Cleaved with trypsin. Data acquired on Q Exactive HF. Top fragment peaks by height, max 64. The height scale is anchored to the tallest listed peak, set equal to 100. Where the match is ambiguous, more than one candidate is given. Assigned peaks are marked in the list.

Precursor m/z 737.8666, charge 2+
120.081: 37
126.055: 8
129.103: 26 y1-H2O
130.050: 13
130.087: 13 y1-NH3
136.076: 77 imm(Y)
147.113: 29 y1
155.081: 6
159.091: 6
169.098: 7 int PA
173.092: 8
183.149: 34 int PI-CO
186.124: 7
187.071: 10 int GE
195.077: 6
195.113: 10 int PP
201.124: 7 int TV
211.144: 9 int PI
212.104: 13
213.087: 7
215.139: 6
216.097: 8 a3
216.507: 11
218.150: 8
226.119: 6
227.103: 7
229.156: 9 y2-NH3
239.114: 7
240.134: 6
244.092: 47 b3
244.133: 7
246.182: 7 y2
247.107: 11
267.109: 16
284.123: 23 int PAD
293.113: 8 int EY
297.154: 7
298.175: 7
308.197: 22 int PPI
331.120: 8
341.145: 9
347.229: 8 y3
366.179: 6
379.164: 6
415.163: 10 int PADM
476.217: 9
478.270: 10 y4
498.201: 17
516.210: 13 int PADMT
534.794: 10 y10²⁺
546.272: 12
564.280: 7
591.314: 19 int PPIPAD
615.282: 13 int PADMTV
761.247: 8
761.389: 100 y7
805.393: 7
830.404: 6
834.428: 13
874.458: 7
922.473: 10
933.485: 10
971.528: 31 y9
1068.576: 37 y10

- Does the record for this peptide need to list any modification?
  Modifications to report: none.

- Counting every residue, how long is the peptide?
  Residue count: 14.

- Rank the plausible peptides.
  GGEYPPIPADMTVK
Est. probability: 0.99